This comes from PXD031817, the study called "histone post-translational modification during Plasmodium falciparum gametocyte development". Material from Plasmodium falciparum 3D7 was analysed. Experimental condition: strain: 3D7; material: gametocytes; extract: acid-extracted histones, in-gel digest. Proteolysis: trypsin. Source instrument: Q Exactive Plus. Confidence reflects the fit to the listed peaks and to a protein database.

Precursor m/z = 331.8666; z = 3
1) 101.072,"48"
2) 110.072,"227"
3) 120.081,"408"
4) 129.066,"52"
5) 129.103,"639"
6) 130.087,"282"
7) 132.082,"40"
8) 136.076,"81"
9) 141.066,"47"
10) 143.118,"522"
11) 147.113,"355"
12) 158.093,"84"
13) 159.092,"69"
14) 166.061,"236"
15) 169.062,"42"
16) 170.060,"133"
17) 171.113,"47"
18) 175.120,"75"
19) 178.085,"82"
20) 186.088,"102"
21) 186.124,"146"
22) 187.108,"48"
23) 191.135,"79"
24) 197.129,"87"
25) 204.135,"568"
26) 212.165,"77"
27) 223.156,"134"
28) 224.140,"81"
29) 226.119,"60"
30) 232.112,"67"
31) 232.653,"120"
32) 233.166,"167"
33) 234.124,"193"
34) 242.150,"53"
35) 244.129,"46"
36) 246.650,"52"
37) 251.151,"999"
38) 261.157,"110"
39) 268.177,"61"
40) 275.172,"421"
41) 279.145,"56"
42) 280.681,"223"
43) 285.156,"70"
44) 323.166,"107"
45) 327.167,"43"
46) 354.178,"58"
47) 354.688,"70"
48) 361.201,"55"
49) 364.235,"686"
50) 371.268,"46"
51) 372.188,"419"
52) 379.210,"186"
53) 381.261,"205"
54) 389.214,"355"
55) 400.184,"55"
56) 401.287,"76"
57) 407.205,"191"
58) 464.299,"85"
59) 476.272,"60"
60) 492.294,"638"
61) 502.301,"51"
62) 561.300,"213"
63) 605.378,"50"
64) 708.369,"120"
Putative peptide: IHLQINAGK [0.99]
Mods: none
Molecular formula: C44H76N14O12
Intensity explained: 59%
Backbone bonds with an ion: 7 of 8
Measured neutral mass: 992.578 Da
Order not shown by the fragments: I1-H2
Ions assigned: y1 147.113, y2 204.135, y3 275.172, y4 389.214, y5 502.301, b2 251.151, b3 364.235, b4 492.294, b4^2 246.650, b5 605.378, y1-H2O 129.103, y1-NH3 130.087, y2-H2O 186.124, y2-NH3 187.108, y4-NH3 372.188, a2 223.156, a4 464.299, int(AG) 129.066, int(NA-CO) 158.093, int(NA) 186.088, int(LQ) 242.150, int(HLQ) 379.210, Imm-Q 101.072, Imm-H 110.072